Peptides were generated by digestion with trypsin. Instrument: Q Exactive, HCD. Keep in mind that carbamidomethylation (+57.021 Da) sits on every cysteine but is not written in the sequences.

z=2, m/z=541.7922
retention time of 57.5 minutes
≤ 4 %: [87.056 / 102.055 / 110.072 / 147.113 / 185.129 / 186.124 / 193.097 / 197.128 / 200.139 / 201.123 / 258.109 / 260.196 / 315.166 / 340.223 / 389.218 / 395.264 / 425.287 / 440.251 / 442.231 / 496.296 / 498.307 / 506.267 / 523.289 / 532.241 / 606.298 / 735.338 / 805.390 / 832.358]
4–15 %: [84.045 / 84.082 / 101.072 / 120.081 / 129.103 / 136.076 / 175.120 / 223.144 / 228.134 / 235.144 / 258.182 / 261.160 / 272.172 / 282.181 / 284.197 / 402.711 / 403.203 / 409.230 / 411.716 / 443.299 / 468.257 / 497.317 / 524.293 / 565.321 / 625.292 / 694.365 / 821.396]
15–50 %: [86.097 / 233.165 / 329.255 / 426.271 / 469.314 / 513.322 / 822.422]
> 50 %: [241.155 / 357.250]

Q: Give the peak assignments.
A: y(1) +R = 175.120; y(2) +P = 272.172; y(3) +H = 409.230; y(5) +GV = 565.321; y(6) +E = 694.365; y(7) +Q = 822.422; y(7)²⁺ = 411.716; y(8)²⁺ +I = 468.257; b(2) +FI = 261.160; b(3) +Q = 389.218; y(7)-NH3 = 805.390; y(7)-H2O²⁺ = 402.711; y(7)-NH3²⁺ = 403.203; a(2) = 233.165; imm. E-H2O = 84.045; imm. L/I = 86.097; imm. Q = 101.072; imm. E = 102.055; imm. H = 110.072; imm. F = 120.081

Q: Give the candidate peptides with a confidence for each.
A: FIQEGVHPR [almost certain]

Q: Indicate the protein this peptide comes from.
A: T-complex protein 1 subunit zeta (CCT6, P39079), residues 108 to 116.

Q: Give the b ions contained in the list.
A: b2 and b3.

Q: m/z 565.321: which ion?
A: For m/z 565.321, the assignment is y(5): the last 5 residues (GVHPR), charge 1+.